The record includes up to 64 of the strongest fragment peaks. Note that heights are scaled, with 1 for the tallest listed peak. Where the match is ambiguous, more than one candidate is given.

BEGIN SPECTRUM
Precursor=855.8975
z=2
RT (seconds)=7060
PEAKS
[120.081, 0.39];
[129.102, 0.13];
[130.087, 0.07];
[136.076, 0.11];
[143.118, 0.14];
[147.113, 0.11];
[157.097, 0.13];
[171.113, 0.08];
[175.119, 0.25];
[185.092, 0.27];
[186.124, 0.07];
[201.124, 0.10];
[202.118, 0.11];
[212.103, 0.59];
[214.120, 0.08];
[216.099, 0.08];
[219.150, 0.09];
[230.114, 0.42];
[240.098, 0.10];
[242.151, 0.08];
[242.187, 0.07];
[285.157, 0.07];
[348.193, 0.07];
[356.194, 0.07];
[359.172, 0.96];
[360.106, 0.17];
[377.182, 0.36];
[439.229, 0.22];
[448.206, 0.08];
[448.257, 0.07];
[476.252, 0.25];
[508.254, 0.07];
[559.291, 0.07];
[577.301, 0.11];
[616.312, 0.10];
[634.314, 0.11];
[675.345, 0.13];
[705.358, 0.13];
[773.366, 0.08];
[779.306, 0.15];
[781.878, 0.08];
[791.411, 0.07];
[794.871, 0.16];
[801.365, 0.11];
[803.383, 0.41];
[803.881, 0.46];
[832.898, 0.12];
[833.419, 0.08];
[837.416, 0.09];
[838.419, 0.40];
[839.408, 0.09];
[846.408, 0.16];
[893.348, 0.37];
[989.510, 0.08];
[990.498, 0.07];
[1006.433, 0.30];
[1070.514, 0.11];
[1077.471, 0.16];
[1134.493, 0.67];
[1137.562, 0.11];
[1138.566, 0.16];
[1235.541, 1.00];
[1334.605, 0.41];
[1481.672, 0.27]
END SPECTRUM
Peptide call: [+57.0215]-ATFVTGAINSEDDADK
Chance of being right: 0.70
Precursor neutral mass: 1709.780 Da
Marked peaks:
120.081,F immonium
129.102,y1-H2O
130.087,y1-NH3
147.113,y1
201.124,int. VT
202.118,a2
212.103,b2-H2O
230.114,b2
242.151,int. GAI
348.193,int. TFV
356.194,int. GAIN
359.172,b3-H2O
360.106,int. EDD
377.182,b3
448.206,y4
448.257,a4
476.252,b4
559.291,b5-H2O
577.301,b5
616.312,b6-H2O
634.314,b6
705.358,b7
779.306,y7
893.348,y8
1006.433,y9
1077.471,y10
1134.493,y11
1235.541,y12
1334.605,y13
1481.672,y14

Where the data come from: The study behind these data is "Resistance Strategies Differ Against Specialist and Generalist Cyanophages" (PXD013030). Conditions of this sample: organism: Synechococcus; treatment: cyanophage infection. Proteolysis was carried out with trypsin. Precursors were fragmented using HCD; instrument: Q Exactive.